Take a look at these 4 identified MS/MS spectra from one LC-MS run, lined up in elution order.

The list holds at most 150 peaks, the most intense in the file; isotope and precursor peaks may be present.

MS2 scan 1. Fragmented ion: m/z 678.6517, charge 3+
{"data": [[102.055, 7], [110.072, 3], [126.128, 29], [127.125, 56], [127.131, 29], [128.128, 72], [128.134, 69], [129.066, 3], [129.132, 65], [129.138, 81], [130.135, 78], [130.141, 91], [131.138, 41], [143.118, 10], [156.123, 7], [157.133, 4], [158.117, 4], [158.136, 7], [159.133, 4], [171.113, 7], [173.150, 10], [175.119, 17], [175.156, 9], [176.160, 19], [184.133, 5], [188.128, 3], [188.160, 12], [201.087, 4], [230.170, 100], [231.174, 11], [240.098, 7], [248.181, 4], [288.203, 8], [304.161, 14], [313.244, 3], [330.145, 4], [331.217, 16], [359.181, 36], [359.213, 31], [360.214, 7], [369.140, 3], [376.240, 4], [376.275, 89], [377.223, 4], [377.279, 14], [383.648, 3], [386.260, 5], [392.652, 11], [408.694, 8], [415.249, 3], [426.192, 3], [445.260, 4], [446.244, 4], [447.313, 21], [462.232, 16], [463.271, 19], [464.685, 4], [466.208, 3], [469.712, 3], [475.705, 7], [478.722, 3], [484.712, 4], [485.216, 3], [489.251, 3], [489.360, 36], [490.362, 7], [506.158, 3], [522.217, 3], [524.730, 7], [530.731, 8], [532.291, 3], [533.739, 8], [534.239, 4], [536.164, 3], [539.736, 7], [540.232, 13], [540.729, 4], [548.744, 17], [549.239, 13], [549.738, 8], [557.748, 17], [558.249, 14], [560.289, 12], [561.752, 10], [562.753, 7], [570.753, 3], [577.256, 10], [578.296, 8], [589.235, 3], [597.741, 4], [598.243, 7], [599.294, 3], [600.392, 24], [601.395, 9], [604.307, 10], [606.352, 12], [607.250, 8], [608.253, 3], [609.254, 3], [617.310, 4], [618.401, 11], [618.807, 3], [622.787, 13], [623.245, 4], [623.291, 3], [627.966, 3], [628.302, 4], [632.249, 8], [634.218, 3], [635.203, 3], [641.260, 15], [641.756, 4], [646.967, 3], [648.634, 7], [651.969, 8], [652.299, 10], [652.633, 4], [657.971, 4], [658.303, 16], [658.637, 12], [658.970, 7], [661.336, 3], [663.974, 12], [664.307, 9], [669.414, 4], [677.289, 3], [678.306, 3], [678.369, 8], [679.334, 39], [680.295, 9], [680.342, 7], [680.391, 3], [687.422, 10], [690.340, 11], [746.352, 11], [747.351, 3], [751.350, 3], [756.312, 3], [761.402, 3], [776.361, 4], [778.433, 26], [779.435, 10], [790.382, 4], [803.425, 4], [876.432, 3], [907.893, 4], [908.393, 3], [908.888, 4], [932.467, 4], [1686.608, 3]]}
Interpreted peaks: 102.055 [Imm-E], 126.128 [reporter ion], 127.125 [reporter ion], 127.131 [reporter ion], 128.128 [reporter ion], 128.134 [reporter ion], 129.132 [reporter ion], 129.138 [reporter ion], 130.135 [reporter ion], 130.141 [reporter ion], 131.138 [reporter ion], 230.170 [cleaved tag], 231.174 [cleaved tag 13C], 331.217 [a1], 359.213 [b1], 360.214 [b1 13C], 376.275 [y1], 377.279 [y1 13C], 446.244 [b2], 466.208 [y5++], 489.360 [y2], 490.362 [y2 13C], 522.217 [y6-NH3++], 530.731 [y6++], 532.291 [a3], 560.289 [b3], 600.392 [y3-H2O], 601.395 [y3-H2O 13C], 618.401 [y3], 622.787 [y8++], 623.291 [y8++ 13C], 661.336 [b4], 761.402 [y4-NH3], 778.433 [y4], 779.435 [y4 13C], 790.382 [b5]
Proposed sequence: (tmt)-ESNTELAEDC(cam)EIK(tmt) with a calcium ion in place of two protons (+37.947 Da); the site is not settled (confidence 0.90)

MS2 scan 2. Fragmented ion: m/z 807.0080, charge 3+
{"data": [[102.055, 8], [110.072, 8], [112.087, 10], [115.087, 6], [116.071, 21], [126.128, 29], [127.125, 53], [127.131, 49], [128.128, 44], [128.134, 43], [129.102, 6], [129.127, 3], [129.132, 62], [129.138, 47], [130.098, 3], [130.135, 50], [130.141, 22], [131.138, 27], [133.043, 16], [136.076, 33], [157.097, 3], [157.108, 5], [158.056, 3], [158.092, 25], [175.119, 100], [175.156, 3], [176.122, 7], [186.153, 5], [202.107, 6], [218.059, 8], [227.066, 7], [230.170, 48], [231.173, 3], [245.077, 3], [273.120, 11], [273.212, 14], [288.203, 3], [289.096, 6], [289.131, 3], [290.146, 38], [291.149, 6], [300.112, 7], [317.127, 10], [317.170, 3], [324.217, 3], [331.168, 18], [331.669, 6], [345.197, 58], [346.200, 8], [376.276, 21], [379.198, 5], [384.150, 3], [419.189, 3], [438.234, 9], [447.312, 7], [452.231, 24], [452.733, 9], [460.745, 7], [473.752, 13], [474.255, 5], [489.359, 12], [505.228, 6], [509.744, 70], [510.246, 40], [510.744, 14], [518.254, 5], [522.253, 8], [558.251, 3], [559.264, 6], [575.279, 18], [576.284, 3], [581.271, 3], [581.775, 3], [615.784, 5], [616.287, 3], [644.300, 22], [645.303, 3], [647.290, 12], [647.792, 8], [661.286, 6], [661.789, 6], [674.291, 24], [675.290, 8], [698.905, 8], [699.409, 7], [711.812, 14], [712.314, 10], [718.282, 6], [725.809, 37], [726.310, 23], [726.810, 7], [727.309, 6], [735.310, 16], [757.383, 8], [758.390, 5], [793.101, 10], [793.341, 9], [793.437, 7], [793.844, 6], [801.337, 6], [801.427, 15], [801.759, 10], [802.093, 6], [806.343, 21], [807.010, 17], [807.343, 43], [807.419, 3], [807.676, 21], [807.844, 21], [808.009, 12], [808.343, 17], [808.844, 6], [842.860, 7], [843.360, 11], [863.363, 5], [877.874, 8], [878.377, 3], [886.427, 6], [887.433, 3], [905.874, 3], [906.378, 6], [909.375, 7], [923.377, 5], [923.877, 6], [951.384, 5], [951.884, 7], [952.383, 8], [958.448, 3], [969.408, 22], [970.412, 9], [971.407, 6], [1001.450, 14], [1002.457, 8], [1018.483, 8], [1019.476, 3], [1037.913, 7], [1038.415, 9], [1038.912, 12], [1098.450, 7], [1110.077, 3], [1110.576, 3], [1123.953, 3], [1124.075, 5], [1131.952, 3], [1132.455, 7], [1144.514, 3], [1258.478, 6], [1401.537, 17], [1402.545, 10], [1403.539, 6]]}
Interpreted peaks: 102.055 [Imm-E], 112.087 [Imm-R-NH3], 126.128 [reporter ion], 127.125 [reporter ion], 127.131 [reporter ion], 128.128 [reporter ion], 128.134 [reporter ion], 129.102 [int. GV-CO], 129.127 [reporter ion], 129.132 [reporter ion], 129.138 [reporter ion], 130.135 [reporter ion], 130.141 [reporter ion], 131.138 [reporter ion], 133.043 [Imm-C(cam)], 136.076 [Imm-Y], 157.097 [int. GV], 157.108 [y1-H2O], 158.092 [y1-NH3], 175.119 [y1], 176.122 [y1 13C], 218.059 [int. C(cam)G], 227.066 [int. ED-H2O], 230.170 [cleaved tag], 231.173 [cleaved tag 13C], 245.077 [int. ED], 273.120 [y2-NH3], 289.096 [int. AC(cam)G], 290.146 [y2], 291.149 [y2 13C], 317.127 [int. C(cam)GV], 331.168 [b3++], 331.669 [b3++ 13C], 345.197 [b1], 346.200 [b1 13C], 379.198 [b4-NH3++], 419.189 [y3], 452.231 [b5++], 452.733 [b5++ 13C], 505.228 [b2], 509.744 [b6++], 510.246 [b6++ 13C], 510.744 [b6++ 13C2], 518.254 [y4], 558.251 [y5-NH3], 559.264 [int. C(cam)RLE], 575.279 [y5], 576.284 [y5 13C], 581.271 [b7++], 581.775 [b7++ 13C], 644.300 [b3-NH3], 645.303 [b3-NH3 13C], 661.286 [b8++], 661.789 [b8++ 13C], 718.282 [y6-NH3], 725.809 [b9++], 726.310 [b9++ 13C], 726.810 [b9++ 13C2], 727.309 [b9++ 13C3], 735.310 [y6], 757.383 [b4-NH3], 758.390 [b4-NH3 13C], 801.337 [precursor-NH3+++], 807.010 [precursor+++], 807.343 [precursor+++ 13C], 807.676 [precursor+++ 13C2], 808.009 [precursor+++ 13C3], 842.860 [b11++], 843.360 [b11++ 13C], 886.427 [b5-NH3], 887.433 [b5-NH3 13C], 951.384 [b13++], 951.884 [b13++ 13C], 952.383 [b13++ 13C2], 969.408 [y8], 970.412 [y8 13C], 971.407 [y8 13C2], 1001.450 [b6-NH3], 1002.457 [b6-NH3 13C], 1018.483 [b6], 1037.913 [y16++], 1038.415 [y16++ 13C], 1038.912 [y16++ 13C2], 1098.450 [y9], 1144.514 [b7-NH3], 1258.478 [y10], 1401.537 [y11], 1402.545 [y11 13C], 1403.539 [y11 13C2]
Proposed sequence: (tmt)-DC(cam)RLEDE(me)C(cam)EYAC(cam)GVEDR (confidence 0.90)

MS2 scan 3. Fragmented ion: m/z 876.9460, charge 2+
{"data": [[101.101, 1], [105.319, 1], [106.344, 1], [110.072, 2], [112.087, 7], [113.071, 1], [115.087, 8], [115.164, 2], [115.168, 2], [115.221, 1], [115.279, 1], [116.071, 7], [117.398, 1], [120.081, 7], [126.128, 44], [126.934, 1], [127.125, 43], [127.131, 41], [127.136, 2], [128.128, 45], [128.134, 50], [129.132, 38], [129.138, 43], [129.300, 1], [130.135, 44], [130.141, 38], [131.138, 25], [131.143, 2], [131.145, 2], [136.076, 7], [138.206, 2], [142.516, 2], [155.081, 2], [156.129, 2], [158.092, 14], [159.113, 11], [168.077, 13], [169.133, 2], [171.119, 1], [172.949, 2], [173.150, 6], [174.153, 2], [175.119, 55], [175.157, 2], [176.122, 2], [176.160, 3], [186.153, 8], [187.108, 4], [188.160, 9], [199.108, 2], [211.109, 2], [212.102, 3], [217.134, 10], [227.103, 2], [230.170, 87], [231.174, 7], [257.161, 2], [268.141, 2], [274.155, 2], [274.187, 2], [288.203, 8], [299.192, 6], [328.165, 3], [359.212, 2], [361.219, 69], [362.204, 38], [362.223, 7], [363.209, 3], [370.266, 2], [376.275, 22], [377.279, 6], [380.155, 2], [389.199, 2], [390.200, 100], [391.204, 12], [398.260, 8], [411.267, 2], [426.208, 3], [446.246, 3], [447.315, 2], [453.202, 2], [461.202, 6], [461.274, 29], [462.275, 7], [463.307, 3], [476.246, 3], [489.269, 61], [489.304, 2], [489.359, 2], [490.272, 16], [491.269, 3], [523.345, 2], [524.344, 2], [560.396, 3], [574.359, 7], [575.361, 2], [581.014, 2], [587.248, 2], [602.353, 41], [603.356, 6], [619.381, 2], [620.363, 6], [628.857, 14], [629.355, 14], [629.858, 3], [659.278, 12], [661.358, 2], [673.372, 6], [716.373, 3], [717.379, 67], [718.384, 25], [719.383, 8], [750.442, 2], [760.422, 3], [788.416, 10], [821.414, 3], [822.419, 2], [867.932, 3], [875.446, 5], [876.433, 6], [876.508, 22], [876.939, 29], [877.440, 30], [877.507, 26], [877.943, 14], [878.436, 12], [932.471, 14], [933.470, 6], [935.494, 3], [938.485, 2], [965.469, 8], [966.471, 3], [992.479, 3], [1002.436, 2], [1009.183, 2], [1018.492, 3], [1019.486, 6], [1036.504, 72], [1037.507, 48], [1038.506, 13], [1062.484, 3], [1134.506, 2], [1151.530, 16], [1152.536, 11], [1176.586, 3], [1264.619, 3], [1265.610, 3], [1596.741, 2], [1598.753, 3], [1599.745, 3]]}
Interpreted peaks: 112.087 [Imm-R-NH3], 120.081 [Imm-F], 126.128 [reporter ion], 127.125 [reporter ion], 127.131 [reporter ion], 127.136 [reporter ion], 128.128 [reporter ion], 128.134 [reporter ion], 129.132 [reporter ion], 129.138 [reporter ion], 130.135 [reporter ion], 130.141 [reporter ion], 131.138 [reporter ion], 131.143 [reporter ion], 131.145 [reporter ion], 155.081 [int. GP], 158.092 [y1-NH3], 159.113 [int. SV-CO], 175.119 [y1], 176.122 [y1 13C], 187.108 [int. SV], 230.170 [cleaved tag], 231.174 [cleaved tag 13C], 257.161 [y2-NH3], 274.187 [y2], 361.219 [y3], 362.204 [a1], 362.223 [y3 13C], 363.209 [a1 13C], 390.200 [b1], 391.204 [b1 13C], 461.202 [int. PFTD], 461.274 [a2], 462.275 [a2 13C], 476.246 [y4], 489.269 [b2], 490.272 [b2 13C], 574.359 [a3], 575.361 [a3 13C], 602.353 [b3], 603.356 [b3 13C], 717.379 [b4], 718.384 [b4 13C], 719.383 [b4 13C2], 760.422 [a5], 788.416 [b5], 821.414 [y7], 822.419 [y7 13C], 867.932 [precursor-H2O++], 876.939 [precursor++], 877.440 [precursor++ 13C], 877.943 [precursor++ 13C2], 932.471 [b7], 933.470 [b7 13C], 965.469 [y9], 966.471 [y9 13C], 1018.492 [y10-H2O], 1019.486 [y10-NH3], 1036.504 [y10], 1037.507 [y10 13C], 1038.506 [y10 13C2], 1134.506 [y11-NH3], 1151.530 [y11], 1152.536 [y11 13C], 1176.586 [b9], 1264.619 [y12]
Proposed sequence: (tmt)-C(cam)VIN(deam)ASGPFTDSVR (confidence 0.99)

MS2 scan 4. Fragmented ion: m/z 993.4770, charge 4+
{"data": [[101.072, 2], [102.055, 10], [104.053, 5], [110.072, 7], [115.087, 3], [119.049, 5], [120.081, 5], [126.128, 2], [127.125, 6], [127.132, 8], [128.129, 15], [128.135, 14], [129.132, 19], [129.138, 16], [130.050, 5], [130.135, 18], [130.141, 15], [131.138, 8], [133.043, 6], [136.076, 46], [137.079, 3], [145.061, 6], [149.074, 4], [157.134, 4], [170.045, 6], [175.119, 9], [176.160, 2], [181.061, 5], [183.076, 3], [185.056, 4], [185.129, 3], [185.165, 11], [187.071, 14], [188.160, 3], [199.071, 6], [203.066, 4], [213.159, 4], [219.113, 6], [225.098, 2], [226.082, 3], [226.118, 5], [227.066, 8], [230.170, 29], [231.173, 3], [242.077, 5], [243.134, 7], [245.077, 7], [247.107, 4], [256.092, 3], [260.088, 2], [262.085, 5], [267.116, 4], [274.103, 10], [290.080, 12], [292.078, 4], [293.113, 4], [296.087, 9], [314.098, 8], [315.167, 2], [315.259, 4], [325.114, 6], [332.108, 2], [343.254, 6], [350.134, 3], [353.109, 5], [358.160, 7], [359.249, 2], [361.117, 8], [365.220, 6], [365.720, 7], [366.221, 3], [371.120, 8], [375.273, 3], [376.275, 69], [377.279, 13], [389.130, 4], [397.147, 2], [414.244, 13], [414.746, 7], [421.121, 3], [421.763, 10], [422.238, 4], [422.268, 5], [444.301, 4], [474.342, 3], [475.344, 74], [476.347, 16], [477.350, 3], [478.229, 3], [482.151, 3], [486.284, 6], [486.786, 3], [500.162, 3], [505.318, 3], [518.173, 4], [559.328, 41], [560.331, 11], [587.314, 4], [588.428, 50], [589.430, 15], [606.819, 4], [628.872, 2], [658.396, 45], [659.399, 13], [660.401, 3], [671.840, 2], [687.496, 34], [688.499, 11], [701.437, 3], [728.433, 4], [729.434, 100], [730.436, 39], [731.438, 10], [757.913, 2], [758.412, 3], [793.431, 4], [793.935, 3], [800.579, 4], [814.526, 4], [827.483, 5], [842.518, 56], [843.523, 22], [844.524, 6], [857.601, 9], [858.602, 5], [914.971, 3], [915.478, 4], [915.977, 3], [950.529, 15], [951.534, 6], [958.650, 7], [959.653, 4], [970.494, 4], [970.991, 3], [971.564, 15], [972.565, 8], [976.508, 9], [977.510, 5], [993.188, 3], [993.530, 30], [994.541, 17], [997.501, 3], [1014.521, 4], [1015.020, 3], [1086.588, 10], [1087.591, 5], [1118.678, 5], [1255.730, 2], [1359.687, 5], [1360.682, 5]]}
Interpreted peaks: 101.072 [Imm-Q], 102.055 [Imm-E], 104.053 [Imm-M], 110.072 [Imm-H], 126.128 [reporter ion], 127.125 [reporter ion], 127.132 [reporter ion], 128.129 [reporter ion], 128.135 [reporter ion], 129.132 [reporter ion], 129.138 [reporter ion], 130.135 [reporter ion], 130.141 [reporter ion], 131.138 [reporter ion], 133.043 [Imm-C(cam)], 136.076 [Imm-Y], 137.079 [Imm-Y 13C], 145.061 [int. SG], 157.134 [int. AI-CO], 185.056 [int. DS-H2O], 185.129 [int. AI], 185.165 [int. IV-CO], 187.071 [int. GE], 203.066 [int. DS], 213.159 [int. IV], 227.066 [int. ED-H2O], 230.170 [cleaved tag], 231.173 [cleaved tag 13C], 242.077 [int. DSG-H2O], 243.134 [int. IE], 245.077 [int. ED], 256.092 [int. SGE-H2O], 260.088 [int. DSG], 262.085 [int. C(cam)T], 274.103 [int. SGE], 290.080 [int. C(cam)E], 292.078 [int. MC(cam)], 293.113 [int. EY], 314.098 [int. EDS-H2O], 315.259 [a1], 332.108 [int. EDS], 343.254 [b1], 350.134 [int. GEY], 358.160 [int. IED], 359.249 [y1-NH3], 361.117 [int. C(cam)EA], 376.275 [y1], 377.279 [y1 13C], 389.130 [int. EDSG], 397.147 [int. GSDH], 421.121 [int. MC(cam)E], 444.301 [b2], 475.344 [y2], 476.347 [y2 13C], 477.350 [y2 13C2], 559.328 [b3], 560.331 [b3 13C], 588.428 [y3], 589.430 [y3 13C], 658.396 [b4], 659.399 [b4 13C], 660.401 [b4 13C2], 687.496 [y4], 688.499 [y4 13C], 701.437 [a5], 729.434 [b5], 730.436 [b5 13C], 731.438 [b5 13C2], 757.913 [y12++], 758.412 [y12++ 13C], 793.431 [y13++], 793.935 [y13++ 13C], 800.579 [y5], 814.526 [a6], 842.518 [b6], 843.523 [b6 13C], 844.524 [b6 13C2], 857.601 [y6], 858.602 [y6 13C], 914.971 [y15++], 915.478 [y15++ 13C], 915.977 [y15++ 13C2], 958.650 [y7], 959.653 [y7 13C], 970.494 [y16-NH3++], 970.991 [y16-NH3++ 13C], 971.564 [b7], 972.565 [b7 13C], 1014.521 [y17++], 1015.020 [y17++ 13C], 1086.588 [b8], 1087.591 [b8 13C], 1118.678 [y8], 1255.730 [y9], 1359.687 [b11], 1360.682 [b11 13C]
Proposed sequence: (tmt)-LTDVAIEDSGEYMC(cam)EAQNEAGSDHC(cam)TGIVIVK(tmt) selected as M+1 (confidence 0.95)

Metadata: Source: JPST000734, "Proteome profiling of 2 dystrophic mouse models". Biological source: Mus musculus. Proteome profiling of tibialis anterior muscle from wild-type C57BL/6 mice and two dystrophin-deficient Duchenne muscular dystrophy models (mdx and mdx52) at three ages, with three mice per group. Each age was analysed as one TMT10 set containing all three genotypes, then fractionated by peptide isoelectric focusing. Recorded for this sample: strain: C57BL/6 background; material: tibialis anterior muscle; health: mixed: healthy and Duchenne muscular dystrophy models; time: 16 weeks of age; multiplexed genotypes: wild type, mdx, mdx52 (3 mice each); fraction: IEF fraction 13. Protein digestion was performed with trypsin. Instrument = Q Exactive; fragmentation = HCD.